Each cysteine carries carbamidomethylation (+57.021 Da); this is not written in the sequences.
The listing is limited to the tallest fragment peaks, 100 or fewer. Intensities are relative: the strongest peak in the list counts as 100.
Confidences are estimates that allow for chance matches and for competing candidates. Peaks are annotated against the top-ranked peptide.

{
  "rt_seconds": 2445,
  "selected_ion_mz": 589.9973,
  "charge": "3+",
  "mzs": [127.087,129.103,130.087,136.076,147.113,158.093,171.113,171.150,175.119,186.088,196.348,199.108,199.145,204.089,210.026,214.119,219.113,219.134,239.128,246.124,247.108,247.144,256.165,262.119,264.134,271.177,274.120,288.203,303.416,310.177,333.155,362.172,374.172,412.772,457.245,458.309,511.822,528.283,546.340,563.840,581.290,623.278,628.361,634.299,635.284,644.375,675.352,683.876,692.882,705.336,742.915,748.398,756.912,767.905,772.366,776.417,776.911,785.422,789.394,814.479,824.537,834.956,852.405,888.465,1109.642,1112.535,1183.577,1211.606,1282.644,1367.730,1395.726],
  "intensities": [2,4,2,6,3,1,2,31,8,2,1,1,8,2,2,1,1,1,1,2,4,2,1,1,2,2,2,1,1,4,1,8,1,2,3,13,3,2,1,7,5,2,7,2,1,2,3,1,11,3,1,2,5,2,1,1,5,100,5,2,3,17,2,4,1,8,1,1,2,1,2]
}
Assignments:
175.119 → y1 +R
288.203 → y2 +L
458.309 → y4 +AV
644.375 → y6 +AD
814.479 → y8 +AV
563.840 → y11^2 +GVR
628.361 → y12^2 +E
692.882 → y13^2 +E
756.912 → y14^2 +Q
785.422 → y15^2 +G
834.956 → y16^2 +V
199.145 → b2 +VV
256.165 → b3 +G
158.093 → y1-NH3
271.177 → y2-NH3
1109.642 → y11-NH3
1367.730 → y13-NH3
683.876 → y13-H2O^2
748.398 → y14-NH3^2
776.417 → y15-H2O^2
776.911 → y15-NH3^2
171.150 → a2
171.113 → int. AV
186.088 → int. GQ
Best hit: VVGQEEGVRAVADAVLR [near certain, 99%]
Modifications: none | Chemical formula: C75H130N24O25 | Mass error: +3.5 ppm | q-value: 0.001

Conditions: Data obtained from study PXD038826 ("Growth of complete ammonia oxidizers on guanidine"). Organism of origin: Candidatus Nitrospira inopinata. Digestion of the proteins employed trypsin. Peptides were fragmented with HCD and the spectra were recorded on Q Exactive HF.